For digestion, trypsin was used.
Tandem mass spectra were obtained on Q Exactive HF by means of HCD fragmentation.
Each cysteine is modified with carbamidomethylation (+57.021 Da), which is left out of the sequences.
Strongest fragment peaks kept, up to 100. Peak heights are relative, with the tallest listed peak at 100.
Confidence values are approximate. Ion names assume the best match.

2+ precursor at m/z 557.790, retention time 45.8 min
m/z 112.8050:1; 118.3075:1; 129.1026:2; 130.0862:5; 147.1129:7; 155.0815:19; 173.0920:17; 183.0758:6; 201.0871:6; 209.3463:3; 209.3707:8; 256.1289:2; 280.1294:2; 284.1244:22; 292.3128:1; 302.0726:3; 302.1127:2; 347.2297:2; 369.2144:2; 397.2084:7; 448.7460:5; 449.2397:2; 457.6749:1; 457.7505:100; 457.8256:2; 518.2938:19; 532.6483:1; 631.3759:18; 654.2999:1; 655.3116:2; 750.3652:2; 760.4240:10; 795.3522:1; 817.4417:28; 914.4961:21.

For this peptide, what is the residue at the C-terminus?
Lysine (K)

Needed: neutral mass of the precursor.
The value is 1113.565 Da, the product of (m/z − 1.00728) and 2.

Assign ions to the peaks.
{"y1": 147.1129, "y3": 347.2297, "y5": 518.2938, "y6": 631.3759, "y7": 760.4240, "y8": 817.4417, "y9": 914.4961, "y9^2+": 457.7505, "b2": 201.0871, "y1-H2O": 129.1026, "y1-NH3": 130.0862, "y9-H2O^2+": 448.7460, "y9-NH3^2+": 449.2397, "b2-H2O": 183.0758, "b3-H2O": 280.1294, "a2": 173.0920, "internal PG": 155.0815, "internal PGE": 284.1244, "internal PGEL": 397.2084}

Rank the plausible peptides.
#1 EAPGELGNSIK: confident, 99%